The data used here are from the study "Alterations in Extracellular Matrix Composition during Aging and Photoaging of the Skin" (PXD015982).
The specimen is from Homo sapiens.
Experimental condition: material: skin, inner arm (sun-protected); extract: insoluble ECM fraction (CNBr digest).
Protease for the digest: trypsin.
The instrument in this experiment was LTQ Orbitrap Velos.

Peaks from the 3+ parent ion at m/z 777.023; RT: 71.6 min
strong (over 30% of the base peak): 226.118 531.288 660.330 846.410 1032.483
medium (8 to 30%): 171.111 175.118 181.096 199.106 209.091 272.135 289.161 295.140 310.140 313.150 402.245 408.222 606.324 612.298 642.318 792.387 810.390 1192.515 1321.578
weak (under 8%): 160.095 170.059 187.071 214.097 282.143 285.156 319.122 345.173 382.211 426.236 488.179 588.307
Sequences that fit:
  PTPQSLGEPTEC(+57.02)WWEEINR: 99%
Formula: C102H149N27O34S
Calculated monoisotopic mass: 2328.0481 Da
Bond coverage: 11 of 18
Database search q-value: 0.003
Neutral mass: 2328.047 Da
Cleavage: one end was not made by the enzyme
Order taken from the database: P1-T2, P3-E8, P9-T10
Marked peaks: 175.118 is y1 | 289.161 is y2 | 402.245 is y3 | 531.288 is y4 | 660.330 is y5 | 846.410 is y6 | 1032.483 is y7 | 1192.515 is y8 | 1321.578 is y9 | 199.106 is b2 | 810.390 is b8 | 272.135 is y2-NH3 | 642.318 is y5-H2O | 181.096 is b2-H2O | 606.324 is b6-H2O | 792.387 is b8-H2O | 171.111 is a2 | 187.071 is int GE | 226.118 is int PQ | 295.140 is int PQS-H2O | 313.150 is int PQS | 426.236 is int PQSL | 488.179 is int PTEC(+57.02) | 612.298 is int PQSLGE